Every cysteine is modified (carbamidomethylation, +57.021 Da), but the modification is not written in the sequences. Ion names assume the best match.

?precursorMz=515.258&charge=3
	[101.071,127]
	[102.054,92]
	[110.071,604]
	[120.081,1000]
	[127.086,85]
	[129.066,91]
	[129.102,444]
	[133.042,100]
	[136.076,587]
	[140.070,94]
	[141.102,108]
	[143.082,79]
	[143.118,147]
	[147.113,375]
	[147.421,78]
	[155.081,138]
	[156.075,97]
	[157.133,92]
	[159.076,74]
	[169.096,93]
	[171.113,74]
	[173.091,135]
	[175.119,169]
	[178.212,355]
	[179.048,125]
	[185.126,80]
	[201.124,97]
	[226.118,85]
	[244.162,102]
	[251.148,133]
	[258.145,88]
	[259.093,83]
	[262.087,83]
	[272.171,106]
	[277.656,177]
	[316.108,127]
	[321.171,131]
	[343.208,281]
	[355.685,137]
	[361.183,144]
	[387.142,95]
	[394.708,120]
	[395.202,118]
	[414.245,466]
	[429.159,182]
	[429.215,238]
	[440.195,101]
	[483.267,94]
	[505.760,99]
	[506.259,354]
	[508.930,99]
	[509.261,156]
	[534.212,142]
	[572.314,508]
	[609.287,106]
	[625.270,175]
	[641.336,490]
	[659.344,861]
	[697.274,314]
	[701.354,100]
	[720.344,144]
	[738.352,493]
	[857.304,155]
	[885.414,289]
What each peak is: 101.071 (a2), 110.071 (immonium H), 120.081 (immonium F), 129.066 (b2), 141.102 (int AP-CO), 143.082 (int AA), 155.081 (int TA-H2O), 159.076 (int GT), 169.096 (int AP), 173.091 (int TA), 175.119 (y1), 201.124 (int SI), 258.145 (int GSI), 272.171 (y2), 277.656 (y6-H2O++), 321.171 (y7-H2O++), 343.208 (y3), 394.708 (y8-H2O++), 395.202 (y8-NH3++), 414.245 (y4), 572.314 (y6), 625.270 (b7), 641.336 (y7-H2O), 659.344 (y7), 720.344 (b8-H2O), 738.352 (b8), 885.414 (b9)
ID: GAQSHGSIFSGTAAPR
Posterior probability: 99%
Lower-ranked matches: -
Chemical formula: C65H102N22O22
Theoretical neutral mass: 1542.7539 Da
Explained intensity: 55%
Bonds covered: 9 of 15
Neutral mass: 1542.752 Da
Order not shown by the fragments: G1-A2, Q3-S7, G11-T12

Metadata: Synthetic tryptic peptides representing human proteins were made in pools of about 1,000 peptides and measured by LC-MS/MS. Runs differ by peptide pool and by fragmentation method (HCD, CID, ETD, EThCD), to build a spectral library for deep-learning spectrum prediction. The sample: run type: standard; material: synthetic tryptic peptide pool. Mass spectrometer: Orbitrap Fusion ETD. Fragmentation method: HCD. The sample consists of synthetic peptides.